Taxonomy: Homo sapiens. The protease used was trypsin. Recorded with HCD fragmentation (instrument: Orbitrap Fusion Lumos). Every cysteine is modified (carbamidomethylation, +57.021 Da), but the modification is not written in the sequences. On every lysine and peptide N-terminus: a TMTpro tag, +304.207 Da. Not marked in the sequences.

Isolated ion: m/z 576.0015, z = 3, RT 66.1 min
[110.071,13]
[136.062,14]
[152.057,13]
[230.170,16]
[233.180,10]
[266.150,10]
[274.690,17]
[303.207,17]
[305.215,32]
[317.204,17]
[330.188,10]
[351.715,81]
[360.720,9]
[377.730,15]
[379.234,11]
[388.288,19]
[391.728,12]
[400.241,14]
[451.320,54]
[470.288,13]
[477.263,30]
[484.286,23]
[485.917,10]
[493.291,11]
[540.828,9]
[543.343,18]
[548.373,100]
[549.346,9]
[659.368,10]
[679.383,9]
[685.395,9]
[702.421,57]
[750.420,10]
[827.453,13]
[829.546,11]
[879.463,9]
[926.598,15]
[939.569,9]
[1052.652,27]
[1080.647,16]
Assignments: int. PPA = 266.150, y2 2+ = 274.690, intact tag = 305.215, b3 2+ = 317.204, b4-H3PO4 2+ = 351.715, int. PPAL = 379.234, b5-H3PO4 2+ = 400.241, y1 = 451.320, b7-H3PO4 2+ = 484.286, b8-H3PO4 2+ = 540.828, precursor-H3PO4 3+ = 543.343, y2 = 548.373, b4-H3PO4 = 702.421, y5 = 829.546, y6 = 926.598, b8-H3PO4 = 1080.647
Likeliest peptide: RTAS(ph)PPALPK
Match confidence: near certain, 99%
Formula: C62[13C]14H131N16[15N]4O22P | Calculated mass: 1724.9836 Da | Explained intensity: 60% | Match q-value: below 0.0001 | Protein match: PR domain zinc finger protein 2 (PRDM2, Q13029) | Protein positions: 640-649 | Taxon: Homo sapiens | Measured neutral mass: 1724.983 Da